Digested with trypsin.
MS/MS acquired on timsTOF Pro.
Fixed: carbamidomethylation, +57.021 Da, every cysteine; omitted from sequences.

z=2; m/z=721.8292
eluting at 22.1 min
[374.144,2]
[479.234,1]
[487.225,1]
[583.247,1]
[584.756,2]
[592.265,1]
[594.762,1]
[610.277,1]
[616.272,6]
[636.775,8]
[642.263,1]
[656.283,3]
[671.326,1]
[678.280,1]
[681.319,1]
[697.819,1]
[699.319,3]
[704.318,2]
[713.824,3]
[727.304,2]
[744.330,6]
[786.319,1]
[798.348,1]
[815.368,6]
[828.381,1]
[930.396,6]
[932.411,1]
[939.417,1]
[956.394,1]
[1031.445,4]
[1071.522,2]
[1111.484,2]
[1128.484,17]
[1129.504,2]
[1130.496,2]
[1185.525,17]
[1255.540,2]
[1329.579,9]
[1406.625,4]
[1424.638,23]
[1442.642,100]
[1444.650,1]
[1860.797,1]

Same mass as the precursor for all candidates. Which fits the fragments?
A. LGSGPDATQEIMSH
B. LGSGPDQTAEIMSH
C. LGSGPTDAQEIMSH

C, peptide LGSGPTDAQEIMSH. Counting the matched b and y ions gives 10 for A, 8 for B and 12 for C.

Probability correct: 99%
Interpreted peaks: {"y3": 374.144, "y4": 487.225, "y5": 616.272, "y6": 744.330, "y7": 815.368, "y8": 930.396, "y9": 1031.445, "y10": 1128.484, "y11": 1185.525, "y12^2": 636.775, "y13": 1329.579, "b8": 699.319, "y6-NH3": 727.304, "y7-NH3": 798.348, "y10-NH3": 1111.484, "y11-NH3^2": 584.756, "y12-NH3": 1255.540, "y13-H2O^2": 656.283, "b7-H2O": 610.277, "b8-H2O": 681.319, "b10-NH3": 939.417, "prec": 1442.642}